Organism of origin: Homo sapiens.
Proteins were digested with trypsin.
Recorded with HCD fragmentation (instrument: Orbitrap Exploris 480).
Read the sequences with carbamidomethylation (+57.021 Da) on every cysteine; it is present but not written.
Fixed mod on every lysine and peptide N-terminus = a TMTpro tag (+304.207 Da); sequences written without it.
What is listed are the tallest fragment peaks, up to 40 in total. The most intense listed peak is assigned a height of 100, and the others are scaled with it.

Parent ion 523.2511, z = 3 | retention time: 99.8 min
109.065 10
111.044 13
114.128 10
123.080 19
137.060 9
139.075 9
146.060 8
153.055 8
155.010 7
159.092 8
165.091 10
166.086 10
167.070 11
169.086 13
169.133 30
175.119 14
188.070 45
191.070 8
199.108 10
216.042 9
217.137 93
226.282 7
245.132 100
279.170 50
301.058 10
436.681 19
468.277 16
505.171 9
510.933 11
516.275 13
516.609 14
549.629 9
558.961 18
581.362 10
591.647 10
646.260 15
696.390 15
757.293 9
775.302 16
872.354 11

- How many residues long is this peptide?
  It has 9 residues.

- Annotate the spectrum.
  175.119 = y1 +R, 646.260 = y4 +Y[Phospho]ID, 775.302 = y5 +E, 872.354 = y6 +P, 436.681 = y6++, 468.277 = b1 +Y, 581.362 = b2 +L, 696.390 = b3 +D, 757.293 = y5-H2O, 216.042 = Y(ph) immonium

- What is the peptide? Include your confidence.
  YLDPEY[Phospho]IDR, 99%